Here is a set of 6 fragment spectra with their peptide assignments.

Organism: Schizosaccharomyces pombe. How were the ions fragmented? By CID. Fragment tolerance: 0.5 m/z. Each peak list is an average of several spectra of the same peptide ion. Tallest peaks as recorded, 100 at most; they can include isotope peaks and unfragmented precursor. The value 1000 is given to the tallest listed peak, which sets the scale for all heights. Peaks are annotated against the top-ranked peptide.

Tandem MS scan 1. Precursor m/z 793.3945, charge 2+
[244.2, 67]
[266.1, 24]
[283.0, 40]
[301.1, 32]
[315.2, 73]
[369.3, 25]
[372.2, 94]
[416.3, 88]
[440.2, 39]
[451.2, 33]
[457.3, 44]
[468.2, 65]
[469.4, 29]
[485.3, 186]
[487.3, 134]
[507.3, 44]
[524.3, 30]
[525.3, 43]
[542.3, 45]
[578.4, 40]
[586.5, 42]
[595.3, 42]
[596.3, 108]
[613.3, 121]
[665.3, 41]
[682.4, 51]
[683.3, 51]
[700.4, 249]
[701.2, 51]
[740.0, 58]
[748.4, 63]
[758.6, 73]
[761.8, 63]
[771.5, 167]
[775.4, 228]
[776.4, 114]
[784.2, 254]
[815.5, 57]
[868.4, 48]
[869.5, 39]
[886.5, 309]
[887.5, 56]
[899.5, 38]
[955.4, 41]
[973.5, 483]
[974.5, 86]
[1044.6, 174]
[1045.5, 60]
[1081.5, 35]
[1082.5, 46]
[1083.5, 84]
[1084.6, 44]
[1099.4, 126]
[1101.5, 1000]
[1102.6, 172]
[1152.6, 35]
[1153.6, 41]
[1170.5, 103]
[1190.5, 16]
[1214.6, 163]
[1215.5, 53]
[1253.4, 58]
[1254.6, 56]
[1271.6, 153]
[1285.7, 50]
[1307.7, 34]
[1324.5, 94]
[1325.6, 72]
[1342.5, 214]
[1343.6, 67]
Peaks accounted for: 244.2: y2 | 301.1: b3 | 315.2: y3 | 372.2: b4 | 416.3: y4 | 457.3: a5 | 468.2: b5-NH3 | 485.3: b5 | 487.3: y5 | 524.3: b6-H2O | 525.3: b6-NH3 | 542.3: b6 | 586.5: y6 | 595.3: b7-H2O | 596.3: b7-NH3 | 613.3: b7 | 700.4: y7 | 771.5: y8 | 784.2: precursor-H2O(2+) | 815.5: b9 | 886.5: y9 | 887.5: y9 M+1 | 955.4: y10-H2O | 973.5: y10 | 974.5: y10 M+1 | 1044.6: y11 | 1045.5: y11 M+1 | 1081.5: b12-H2O | 1082.5: b12-NH3 | 1083.5: y12-H2O | 1099.4: b12 | 1101.5: y12 | 1102.6: y12 M+1 | 1152.6: b13-H2O | 1153.6: b13-NH3 | 1170.5: b13 | 1214.6: y13 | 1215.5: y13 M+1 | 1271.6: b14 | 1285.7: y14 | 1342.5: b15 | 1343.6: b15 M+1
Best candidate: NADAIGASDANVATAPK (high, 99%)
Formula: C65H108N20O26 | Source protein: Putative G3BP-like protein (nxt3, O94260) | Order taken from the database: N1-D3, P16-K17

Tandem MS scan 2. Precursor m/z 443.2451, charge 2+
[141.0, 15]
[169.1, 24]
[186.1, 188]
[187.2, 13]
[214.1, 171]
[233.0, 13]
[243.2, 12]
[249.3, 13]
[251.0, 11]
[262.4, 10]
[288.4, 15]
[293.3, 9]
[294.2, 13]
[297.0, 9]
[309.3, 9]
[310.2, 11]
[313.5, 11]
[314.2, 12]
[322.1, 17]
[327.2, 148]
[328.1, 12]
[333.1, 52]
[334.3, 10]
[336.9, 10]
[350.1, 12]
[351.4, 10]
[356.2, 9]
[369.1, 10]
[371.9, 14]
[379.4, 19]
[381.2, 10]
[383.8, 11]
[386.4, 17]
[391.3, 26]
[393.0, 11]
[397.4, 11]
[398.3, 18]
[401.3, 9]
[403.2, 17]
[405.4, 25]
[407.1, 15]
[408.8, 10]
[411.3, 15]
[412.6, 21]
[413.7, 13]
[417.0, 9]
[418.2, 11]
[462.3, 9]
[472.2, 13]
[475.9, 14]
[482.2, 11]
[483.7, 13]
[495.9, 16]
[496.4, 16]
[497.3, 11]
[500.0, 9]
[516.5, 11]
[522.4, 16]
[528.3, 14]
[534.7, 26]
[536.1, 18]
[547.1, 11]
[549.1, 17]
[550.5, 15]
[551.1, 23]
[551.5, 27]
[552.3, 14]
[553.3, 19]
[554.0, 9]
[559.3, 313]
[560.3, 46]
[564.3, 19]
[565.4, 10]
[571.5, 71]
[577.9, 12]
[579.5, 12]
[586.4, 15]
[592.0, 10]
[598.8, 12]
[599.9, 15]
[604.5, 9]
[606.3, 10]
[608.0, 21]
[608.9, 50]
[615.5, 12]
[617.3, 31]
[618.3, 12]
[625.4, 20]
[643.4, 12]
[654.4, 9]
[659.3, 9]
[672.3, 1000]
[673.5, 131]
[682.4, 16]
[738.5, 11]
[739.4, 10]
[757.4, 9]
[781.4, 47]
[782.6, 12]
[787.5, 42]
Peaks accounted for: 186.1: a2 | 214.1: b2 | 327.2: b3 | 333.1: y2 | 559.3: y4 | 560.3: y4 M+1 | 672.3: y5
Best candidate: NVLPEWK (fairly high, 95%)
Formula: C42H64N10O11 | Source protein: Probable coatomer subunit beta' (sec27, O42937) | Order taken from the database: N1-V2, P4-E5, W6-K7

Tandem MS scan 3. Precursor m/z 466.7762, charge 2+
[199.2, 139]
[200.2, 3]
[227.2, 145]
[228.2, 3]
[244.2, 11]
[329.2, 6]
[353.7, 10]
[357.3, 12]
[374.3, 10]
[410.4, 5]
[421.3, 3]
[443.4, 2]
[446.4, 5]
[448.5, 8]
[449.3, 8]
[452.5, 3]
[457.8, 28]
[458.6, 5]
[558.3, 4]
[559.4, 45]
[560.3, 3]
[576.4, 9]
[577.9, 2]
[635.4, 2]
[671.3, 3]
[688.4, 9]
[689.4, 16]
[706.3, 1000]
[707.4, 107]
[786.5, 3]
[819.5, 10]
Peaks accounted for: 199.2: a2 | 227.2: b2 | 457.8: precursor-H2O(2+) | 559.4: y5 | 560.3: y5 M+1 | 706.3: y6 | 707.4: y6 M+1
Best candidate: LIFSDLPK (high, 99%)
Formula: C45H73N9O12 | Source protein: Probable acetyl-coenzyme A synthetase (SPCC191.02c, P78773) | Order taken from the database: S4-K8

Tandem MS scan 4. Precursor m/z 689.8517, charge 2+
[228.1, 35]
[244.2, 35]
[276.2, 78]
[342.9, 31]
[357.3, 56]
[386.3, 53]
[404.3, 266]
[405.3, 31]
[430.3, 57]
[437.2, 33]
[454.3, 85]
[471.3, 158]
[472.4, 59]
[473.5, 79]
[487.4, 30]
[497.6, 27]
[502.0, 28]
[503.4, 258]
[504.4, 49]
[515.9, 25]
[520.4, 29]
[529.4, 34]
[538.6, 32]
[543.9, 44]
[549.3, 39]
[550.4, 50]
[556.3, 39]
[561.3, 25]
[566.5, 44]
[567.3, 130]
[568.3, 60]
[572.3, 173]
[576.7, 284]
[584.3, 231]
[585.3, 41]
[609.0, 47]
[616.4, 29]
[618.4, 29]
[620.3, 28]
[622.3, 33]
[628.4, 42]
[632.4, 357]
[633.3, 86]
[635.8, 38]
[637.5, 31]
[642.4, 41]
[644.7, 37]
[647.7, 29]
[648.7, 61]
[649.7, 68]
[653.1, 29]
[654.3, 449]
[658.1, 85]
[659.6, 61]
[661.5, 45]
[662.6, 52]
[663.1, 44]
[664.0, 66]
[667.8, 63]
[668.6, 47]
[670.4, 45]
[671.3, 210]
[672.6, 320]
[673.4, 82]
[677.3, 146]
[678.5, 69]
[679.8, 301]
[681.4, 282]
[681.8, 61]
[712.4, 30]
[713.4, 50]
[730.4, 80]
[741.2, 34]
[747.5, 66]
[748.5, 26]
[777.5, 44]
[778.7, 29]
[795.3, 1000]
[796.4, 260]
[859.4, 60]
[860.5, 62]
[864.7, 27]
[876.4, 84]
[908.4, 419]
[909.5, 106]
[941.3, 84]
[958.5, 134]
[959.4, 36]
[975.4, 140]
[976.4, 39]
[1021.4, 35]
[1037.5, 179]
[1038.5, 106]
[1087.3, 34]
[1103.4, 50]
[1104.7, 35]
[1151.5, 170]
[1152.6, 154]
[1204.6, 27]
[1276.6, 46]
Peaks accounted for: 228.1: b2 | 276.2: y2 | 386.3: y3-H2O | 404.3: y3 | 405.3: y3 M+1 | 454.3: b4-NH3 | 471.3: b4 | 472.4: b4 M+1 | 503.4: y4 | 504.4: y4 M+1 | 567.3: b5-NH3 or y9-H2O(2+) | 576.7: y9(2+) | 584.3: b5 | 585.3: b5 M+1 | 632.4: y5 | 633.3: y5 M+1 | 730.4: b6-NH3 | 747.5: b6 | 748.5: b6 M+1 | 795.3: y6 | 796.4: y6 M+1 | 859.4: b7-NH3 | 876.4: b7 | 908.4: y7 | 909.5: y7 M+1 | 958.5: b8-NH3 | 959.4: b8-NH3 M+1 | 975.4: b8 | 976.4: b8 M+1 | 1037.5: y8 | 1038.5: y8 M+1 | 1103.4: b9 | 1151.5: y9 | 1152.6: y9 M+1 | 1204.6: b10
Best candidate: INNEIYEVQTR (high, 99%)
Formula: C59H95N17O21 | Source protein: FAS1 domain-containing protein fsc1 (fsc1, O94439) | Order taken from the database: I1-N2

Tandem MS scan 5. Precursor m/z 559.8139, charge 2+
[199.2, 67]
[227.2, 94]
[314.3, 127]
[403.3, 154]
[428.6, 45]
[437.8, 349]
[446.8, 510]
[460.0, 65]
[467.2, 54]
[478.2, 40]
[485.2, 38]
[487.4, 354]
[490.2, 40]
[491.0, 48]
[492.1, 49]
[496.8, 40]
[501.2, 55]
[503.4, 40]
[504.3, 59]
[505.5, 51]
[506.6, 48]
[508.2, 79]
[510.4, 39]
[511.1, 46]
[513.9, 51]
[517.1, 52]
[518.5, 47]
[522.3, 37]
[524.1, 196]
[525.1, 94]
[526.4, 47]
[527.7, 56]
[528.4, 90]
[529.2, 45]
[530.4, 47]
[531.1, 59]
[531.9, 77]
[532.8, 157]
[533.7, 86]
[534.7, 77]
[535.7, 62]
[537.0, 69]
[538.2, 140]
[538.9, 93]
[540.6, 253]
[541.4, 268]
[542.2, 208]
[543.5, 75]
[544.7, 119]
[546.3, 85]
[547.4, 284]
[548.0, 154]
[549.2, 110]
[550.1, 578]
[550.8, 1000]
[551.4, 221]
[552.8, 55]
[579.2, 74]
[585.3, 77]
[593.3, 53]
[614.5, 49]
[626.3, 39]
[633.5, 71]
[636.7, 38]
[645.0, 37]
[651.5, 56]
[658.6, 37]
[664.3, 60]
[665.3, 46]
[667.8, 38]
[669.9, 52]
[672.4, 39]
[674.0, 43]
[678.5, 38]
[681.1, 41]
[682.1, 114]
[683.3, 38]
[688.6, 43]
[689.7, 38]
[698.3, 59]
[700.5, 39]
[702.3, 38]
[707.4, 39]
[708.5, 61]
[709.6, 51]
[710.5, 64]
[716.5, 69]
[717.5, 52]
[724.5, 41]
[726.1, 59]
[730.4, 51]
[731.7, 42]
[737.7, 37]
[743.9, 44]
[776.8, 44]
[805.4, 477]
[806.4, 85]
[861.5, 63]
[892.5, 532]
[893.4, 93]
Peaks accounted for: 199.2: a2 | 227.2: b2 | 314.3: b3 | 403.3: y3 | 437.8: y8-H2O(2+) | 446.8: y8(2+) | 504.3: y4 | 550.8: precursor-H2O(2+) | 708.5: y6 | 716.5: b7 | 805.4: y7 | 806.4: y7 M+1 | 892.5: y8 | 893.4: y8 M+1
Best candidate: LLSPGFTVER (high, 99%)
Formula: C51H83N13O15 | Source protein: DSC E3 ubiquitin ligase complex subunit 3 (dsc3, Q9HE10) | Order taken from the database: G5-F6, V8-R10

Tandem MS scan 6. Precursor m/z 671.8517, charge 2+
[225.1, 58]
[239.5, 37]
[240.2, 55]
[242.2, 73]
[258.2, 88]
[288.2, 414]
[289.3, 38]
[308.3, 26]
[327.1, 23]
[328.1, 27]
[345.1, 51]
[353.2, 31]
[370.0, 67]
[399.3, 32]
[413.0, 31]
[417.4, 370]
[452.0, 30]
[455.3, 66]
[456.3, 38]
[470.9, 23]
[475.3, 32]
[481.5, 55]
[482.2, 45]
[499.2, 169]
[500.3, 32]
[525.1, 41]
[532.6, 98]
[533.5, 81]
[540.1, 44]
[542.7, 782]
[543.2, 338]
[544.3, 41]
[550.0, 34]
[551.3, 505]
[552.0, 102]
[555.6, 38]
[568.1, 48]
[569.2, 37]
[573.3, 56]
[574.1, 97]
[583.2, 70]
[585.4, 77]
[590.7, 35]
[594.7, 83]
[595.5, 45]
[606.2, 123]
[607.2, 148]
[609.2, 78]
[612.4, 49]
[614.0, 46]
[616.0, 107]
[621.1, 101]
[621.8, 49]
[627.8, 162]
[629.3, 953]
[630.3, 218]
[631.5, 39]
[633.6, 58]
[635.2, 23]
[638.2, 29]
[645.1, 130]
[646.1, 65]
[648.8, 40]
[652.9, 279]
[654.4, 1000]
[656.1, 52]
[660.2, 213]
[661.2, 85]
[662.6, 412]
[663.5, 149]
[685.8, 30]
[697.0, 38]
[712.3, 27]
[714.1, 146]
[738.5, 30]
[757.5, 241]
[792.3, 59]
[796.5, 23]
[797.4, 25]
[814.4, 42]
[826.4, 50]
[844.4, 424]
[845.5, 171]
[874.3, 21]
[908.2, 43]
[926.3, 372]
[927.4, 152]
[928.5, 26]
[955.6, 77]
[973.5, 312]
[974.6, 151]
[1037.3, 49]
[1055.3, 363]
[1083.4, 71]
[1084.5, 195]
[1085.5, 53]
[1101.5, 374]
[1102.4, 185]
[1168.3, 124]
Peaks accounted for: 225.1: b2-NH3 | 242.2: b2 | 288.2: y2 | 353.2: b3-NH3 | 399.3: y3-H2O | 417.4: y3 | 482.2: b4-NH3 | 499.2: b4 | 500.3: b4 M+1 | 551.3: y9(2+) | 629.3: y5 | 630.3: y5 M+1 | 662.6: precursor-H2O(2+) | 757.5: y6 | 826.4: y7-H2O | 844.4: y7 | 845.5: y7 M+1 | 926.3: b8 | 927.4: b8 M+1 | 973.5: y8 | 974.6: y8 M+1 | 1084.5: y9-NH3 | 1085.5: y9-NH3 M+1 | 1101.5: y9 | 1102.4: y9 M+1
Best candidate: LQQESKPDELR (high, 99%)
Formula: C56H95N17O21 | Source protein: Heat shock protein 78, mitochondrial (hsp78, O74402) | Order taken from the database: L1-Q2, P7-D8, L10-R11